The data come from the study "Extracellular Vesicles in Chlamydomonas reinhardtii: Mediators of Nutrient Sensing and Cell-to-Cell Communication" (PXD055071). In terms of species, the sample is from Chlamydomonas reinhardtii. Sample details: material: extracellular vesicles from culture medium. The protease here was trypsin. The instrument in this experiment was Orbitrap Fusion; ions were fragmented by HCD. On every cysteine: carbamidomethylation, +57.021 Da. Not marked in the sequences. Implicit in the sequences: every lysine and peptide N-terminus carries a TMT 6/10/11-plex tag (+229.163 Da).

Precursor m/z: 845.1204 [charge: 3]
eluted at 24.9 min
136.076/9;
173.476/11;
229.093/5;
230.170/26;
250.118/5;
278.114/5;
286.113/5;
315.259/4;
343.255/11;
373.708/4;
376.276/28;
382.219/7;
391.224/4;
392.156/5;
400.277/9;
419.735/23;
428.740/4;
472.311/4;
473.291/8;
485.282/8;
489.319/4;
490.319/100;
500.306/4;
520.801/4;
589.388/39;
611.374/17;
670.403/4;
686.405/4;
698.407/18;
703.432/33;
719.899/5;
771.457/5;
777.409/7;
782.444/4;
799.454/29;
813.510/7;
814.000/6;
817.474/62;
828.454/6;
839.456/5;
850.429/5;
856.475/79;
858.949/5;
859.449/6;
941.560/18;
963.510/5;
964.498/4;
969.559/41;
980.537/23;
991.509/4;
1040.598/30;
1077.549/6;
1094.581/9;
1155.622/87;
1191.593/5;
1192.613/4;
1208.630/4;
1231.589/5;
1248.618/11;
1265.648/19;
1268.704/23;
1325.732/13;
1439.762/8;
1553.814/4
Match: LGPNSTGIADLGNNYNNVNK, probability 99%
Modified residues: only the fixed ones | Theoretical neutral mass: 2532.3338 Da | Mass error: +2.2 ppm | Bonds covered: 18 of 19 | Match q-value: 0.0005 | Residues the ladder does not order: P3-N4
Peak identities: y1 (376.28) | y2 (490.32) | y3 (589.39) | y4 (703.43) | y5 (817.47) | y6 (980.54) | y7 (1094.58) | y8 (1208.63) | y9 (1265.65) | b1 (343.26) | b2 (400.28) | b4 (611.37) | b5 (698.41) | b6 (799.45) | b7 (856.48) | b8 (969.56) | b9 (1040.60) | b10 (1155.62) | b11 (1268.70) | b12 (1325.73) | b13 (1439.76) | b14 (1553.81) | y2-H2O (472.31) | y2-NH3 (473.29) | y4-NH3 (686.41) | y6-NH3 (963.51) | y7-NH3 (1077.55) | y8-NH3 (1191.59) | y9-NH3 (1248.62) | y14-H2O^2 (858.95) | y14-NH3^2 (859.45) | a1 (315.26) | a6 (771.46) | a8 (941.56) | int. NN (229.09) | int. NY-CO (250.12) | int. NY (278.11) | int. GNN (286.11) | int. NNY (392.16) | Y immonium (136.08) | tag ion (230.17)